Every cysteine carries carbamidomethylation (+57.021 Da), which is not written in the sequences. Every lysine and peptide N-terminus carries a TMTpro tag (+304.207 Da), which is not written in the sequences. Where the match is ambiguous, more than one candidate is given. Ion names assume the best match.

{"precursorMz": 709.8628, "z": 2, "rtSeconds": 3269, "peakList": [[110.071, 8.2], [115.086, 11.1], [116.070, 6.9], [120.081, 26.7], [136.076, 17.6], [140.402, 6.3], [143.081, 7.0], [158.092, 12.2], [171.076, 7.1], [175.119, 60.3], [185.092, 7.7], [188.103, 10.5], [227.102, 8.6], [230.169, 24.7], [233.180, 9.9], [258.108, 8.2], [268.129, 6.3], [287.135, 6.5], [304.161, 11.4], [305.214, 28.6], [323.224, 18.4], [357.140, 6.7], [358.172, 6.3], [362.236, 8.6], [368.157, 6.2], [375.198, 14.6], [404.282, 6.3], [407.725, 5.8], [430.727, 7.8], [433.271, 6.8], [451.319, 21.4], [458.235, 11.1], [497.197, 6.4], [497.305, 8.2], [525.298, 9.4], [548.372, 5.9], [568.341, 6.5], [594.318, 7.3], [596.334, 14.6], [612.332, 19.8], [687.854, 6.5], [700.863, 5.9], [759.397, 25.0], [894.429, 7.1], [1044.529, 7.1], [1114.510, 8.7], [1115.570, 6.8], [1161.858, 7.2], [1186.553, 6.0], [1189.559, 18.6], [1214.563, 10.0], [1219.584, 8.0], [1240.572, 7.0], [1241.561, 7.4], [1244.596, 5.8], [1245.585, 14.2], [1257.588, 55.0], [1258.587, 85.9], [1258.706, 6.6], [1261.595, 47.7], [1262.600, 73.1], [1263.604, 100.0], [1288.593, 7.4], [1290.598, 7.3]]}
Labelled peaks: 120.08 is F immonium | 136.08 is Y immonium | 158.09 is y1-NH3 | 175.12 is y1 | 287.14 is y2-NH3 | 304.16 is y2 | 305.21 is tag ion | 358.17 is y3-NH3 | 362.24 is b1 | 375.20 is y3 | 458.24 is y4 | 497.31 is a2 | 525.30 is b2 | 594.32 is b3-H2O | 612.33 is b3 | 700.86 is precursor-H2O^2+ | 759.40 is b4 | 894.43 is y8 | 1044.53 is b7 | 1115.57 is b8
Top candidate: GYSFTTT[Dehydrated]AER
Posterior probability: 75%
Lower-ranked matches: GYSFTT[Dehydrated]TAER [10%]

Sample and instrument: Species sampled: Homo sapiens. The proteins underwent trypsin digestion. Mass spectrometer: Orbitrap Exploris 480. Fragmentation method: HCD.